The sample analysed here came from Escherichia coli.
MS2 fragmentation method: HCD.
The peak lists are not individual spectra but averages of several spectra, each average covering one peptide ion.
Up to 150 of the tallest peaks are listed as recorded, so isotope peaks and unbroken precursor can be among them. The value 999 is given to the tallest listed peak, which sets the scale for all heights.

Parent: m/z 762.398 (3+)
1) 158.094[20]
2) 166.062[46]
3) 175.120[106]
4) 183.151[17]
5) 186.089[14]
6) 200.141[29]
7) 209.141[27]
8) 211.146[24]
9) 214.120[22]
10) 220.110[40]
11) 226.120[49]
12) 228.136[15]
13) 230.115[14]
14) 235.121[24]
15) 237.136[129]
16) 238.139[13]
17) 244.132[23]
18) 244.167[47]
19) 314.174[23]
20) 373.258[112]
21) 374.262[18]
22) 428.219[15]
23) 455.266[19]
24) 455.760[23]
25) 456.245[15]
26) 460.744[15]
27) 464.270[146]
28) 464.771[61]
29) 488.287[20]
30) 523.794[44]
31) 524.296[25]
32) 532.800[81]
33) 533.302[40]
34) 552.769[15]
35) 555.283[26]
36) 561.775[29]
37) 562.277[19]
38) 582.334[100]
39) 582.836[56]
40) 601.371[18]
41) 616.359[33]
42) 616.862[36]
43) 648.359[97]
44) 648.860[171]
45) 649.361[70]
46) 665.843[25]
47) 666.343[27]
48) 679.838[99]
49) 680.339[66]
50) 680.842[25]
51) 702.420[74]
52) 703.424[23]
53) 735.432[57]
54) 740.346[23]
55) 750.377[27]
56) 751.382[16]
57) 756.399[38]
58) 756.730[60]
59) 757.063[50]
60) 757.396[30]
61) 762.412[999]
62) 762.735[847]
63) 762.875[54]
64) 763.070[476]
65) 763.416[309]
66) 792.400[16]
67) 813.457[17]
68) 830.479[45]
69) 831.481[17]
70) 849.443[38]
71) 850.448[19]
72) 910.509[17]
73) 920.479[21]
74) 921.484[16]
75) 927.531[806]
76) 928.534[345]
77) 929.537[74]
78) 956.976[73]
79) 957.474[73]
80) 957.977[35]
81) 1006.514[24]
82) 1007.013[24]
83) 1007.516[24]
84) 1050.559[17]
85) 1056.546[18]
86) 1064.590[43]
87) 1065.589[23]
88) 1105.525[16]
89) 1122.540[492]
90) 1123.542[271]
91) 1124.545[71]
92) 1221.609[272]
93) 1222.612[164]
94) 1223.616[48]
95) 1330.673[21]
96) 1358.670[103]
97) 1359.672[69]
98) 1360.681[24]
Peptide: NANRFFVASDVHPQTLDVVR
Certainty: 99%
Modified residues: none
Monoisotopic mass: 2284.1713 Da
Explained intensity: 90%
Order not fixed by the main ion series: N1-A2, N3-F6, S9-D10
Matched peaks: y1 = 175.120, y3 = 373.258, y4 = 488.287, y5 = 601.371, y6 = 702.420, y7 = 830.479, y8 = 927.531, y8^2 = 464.270, y9 = 1064.590, y9^2 = 532.800, y10^2 = 582.334, y18^2 = 1050.559, b2 = 186.089, b6 = 750.377, b7 = 849.443, b8 = 920.479, b8^2 = 460.744, b10 = 1122.540, b10^2 = 561.775, b11 = 1221.609, b12 = 1358.670, b12^2 = 679.838, b14^2 = 792.400, b17^2 = 956.976, b18^2 = 1006.514, y7-NH3 = 813.457, y8-NH3 = 910.509, y8-H2O^2 = 455.266, y8-NH3^2 = 455.760, y9-H2O^2 = 523.794, b4-NH3^2 = 220.110, b10-H2O^2 = 552.769, a2 = 158.094, a12 = 1330.673, p-H2O^3 = 756.399, p-NH3^3 = 756.730, p^3 = 762.412, internal VH-CO = 209.141, internal PQ = 226.120, internal QT = 230.115, internal HP = 235.121, internal VH = 237.136, internal DVV = 314.174, internal PQTLD = 555.283, internal VH iso1 = 238.139, y3 iso1 = 374.262, y8^2 iso1 = 464.771, y9-H2O^2 iso1 = 524.296, y9^2 iso1 = 533.302, b10^2 iso1 = 562.277, y10^2 iso1 = 582.836, b12^2 iso1 = 680.339, b12^2 iso2 = 680.842, y6 iso1 = 703.424, b6 iso1 = 751.382, p-NH3^3 iso1 = 757.063, p-NH3^3 iso2 = 757.396, p^3 iso1 = 762.735, p^3 iso2 = 763.070, p^3 iso3 = 763.416, y7 iso1 = 831.481, b7 iso1 = 850.448, b8 iso1 = 921.484, y8 iso1 = 928.534, y8 iso2 = 929.537, b17^2 iso1 = 957.474, b17^2 iso2 = 957.977, b18^2 iso1 = 1007.013, b18^2 iso2 = 1007.516, y9 iso1 = 1065.589, b10 iso1 = 1123.542, b10 iso2 = 1124.545, b11 iso1 = 1222.612, b11 iso2 = 1223.616, b12 iso1 = 1359.672, b12 iso2 = 1360.681